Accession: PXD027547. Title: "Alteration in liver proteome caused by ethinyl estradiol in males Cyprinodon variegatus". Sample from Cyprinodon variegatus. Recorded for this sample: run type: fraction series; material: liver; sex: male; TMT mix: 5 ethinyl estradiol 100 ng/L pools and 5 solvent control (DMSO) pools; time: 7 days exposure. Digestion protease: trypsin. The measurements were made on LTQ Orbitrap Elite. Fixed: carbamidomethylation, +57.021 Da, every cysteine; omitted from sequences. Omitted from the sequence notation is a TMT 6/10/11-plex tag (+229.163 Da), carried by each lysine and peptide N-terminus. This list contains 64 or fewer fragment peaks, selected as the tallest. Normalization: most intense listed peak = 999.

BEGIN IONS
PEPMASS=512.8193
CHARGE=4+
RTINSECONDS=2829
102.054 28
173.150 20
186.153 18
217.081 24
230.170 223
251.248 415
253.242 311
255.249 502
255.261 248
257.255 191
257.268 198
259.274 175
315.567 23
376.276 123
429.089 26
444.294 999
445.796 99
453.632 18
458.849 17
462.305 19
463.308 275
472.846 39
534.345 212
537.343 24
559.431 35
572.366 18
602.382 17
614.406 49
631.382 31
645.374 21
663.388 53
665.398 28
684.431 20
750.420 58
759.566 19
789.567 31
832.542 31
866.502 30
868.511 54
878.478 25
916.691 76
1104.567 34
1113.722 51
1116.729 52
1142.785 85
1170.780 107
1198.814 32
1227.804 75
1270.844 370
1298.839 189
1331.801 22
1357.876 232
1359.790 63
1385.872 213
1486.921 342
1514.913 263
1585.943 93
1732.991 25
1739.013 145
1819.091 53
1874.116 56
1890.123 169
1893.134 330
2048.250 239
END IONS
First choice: KKPEGASEASK (99%)
Mods: only the fixed ones; Chemical formula: C79[13C]16H162N18[15N]4O26; Calculated mass: 2047.2449 Da; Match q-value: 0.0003; Organism: Cyprinodon variegatus; Neutral mass: 2047.248 Da
Assigned peaks: 102.054: E immonium, 230.170: cleaved tag, 315.567: b2^3, 376.276: y1, 463.308: y2, 472.846: b2^2, 534.345: y3, 559.431: a1, 614.406: b5^2, 645.374: y4-H2O, 663.388: y4, 684.431: b7-H2O^2, 750.420: y5, 878.478: y7, 916.691: a2, 1104.567: y9, 1142.785: a4, 1170.780: b4, 1227.804: b5, 1270.844: a6, 1298.839: b6, 1357.876: a7, 1385.872: b7, 1486.921: a8, 1514.913: b8, 1585.943: b9, 2048.250: p